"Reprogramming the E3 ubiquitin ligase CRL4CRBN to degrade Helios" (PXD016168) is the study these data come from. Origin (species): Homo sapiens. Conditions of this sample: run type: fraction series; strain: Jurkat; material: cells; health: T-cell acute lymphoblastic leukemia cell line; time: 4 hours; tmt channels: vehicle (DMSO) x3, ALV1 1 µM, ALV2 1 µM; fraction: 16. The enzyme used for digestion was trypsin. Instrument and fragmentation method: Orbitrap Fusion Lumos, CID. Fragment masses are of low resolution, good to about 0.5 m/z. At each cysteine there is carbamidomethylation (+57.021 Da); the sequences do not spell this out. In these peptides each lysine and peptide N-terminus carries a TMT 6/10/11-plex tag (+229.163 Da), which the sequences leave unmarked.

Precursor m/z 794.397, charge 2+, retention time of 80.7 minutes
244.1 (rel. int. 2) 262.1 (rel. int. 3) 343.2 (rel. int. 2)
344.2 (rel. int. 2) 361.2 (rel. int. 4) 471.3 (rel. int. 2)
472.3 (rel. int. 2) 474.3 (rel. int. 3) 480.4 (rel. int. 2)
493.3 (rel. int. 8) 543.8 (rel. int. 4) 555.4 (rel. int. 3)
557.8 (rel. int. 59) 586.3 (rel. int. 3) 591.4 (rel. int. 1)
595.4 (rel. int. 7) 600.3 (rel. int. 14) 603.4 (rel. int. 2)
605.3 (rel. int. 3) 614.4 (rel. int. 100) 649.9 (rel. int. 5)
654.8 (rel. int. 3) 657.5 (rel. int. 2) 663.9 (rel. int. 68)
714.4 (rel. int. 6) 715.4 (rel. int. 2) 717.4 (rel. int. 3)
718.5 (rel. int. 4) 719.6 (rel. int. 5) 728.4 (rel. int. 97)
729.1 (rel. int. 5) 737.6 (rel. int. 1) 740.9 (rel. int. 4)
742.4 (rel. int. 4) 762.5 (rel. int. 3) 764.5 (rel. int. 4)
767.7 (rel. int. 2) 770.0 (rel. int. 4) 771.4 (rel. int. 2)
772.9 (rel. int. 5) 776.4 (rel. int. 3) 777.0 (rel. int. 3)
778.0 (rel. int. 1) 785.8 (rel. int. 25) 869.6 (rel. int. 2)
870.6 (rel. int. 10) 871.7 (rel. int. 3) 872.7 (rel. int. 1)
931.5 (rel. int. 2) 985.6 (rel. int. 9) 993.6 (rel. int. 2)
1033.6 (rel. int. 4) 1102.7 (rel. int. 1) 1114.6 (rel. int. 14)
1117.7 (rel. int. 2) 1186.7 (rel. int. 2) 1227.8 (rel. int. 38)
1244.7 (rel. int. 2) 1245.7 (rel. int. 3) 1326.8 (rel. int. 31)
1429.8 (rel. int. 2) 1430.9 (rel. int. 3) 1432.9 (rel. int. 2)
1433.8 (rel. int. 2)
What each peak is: 262.1 -> y2 | 361.2 -> y3 | 474.3 -> y4 | 480.4 -> b2 | 493.3 -> b6^2 | 557.8 -> b7^2 | 586.3 -> y5-17 | 595.4 -> b3 | 614.4 -> b8^2 or y10-18^2 | 663.9 -> b9^2 | 714.4 -> a4 | 718.5 -> y6 | 728.4 -> b10^2 | 742.4 -> b4 | 785.8 -> prec-18^2 | 870.6 -> b5 | 871.7 -> b5+i | 985.6 -> b6 | 993.6 -> y8 | 1114.6 -> b7 | 1227.8 -> b8 | 1245.7 -> y10 | 1326.8 -> b9
What it could be:
1. LHDFQDEIVEN: 99%
Modifications: only the fixed ones | Formula: C67[13C]4H107N16[15N]O24 | Monoisotopic mass: 1586.7779 Da | Matched intensity: 81% | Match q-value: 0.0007 | From protein: E3 ubiquitin-protein ligase BRE1A (RNF20, Q5VTR2) | Position in protein: 858-868 | Neutral mass: 1586.779 Da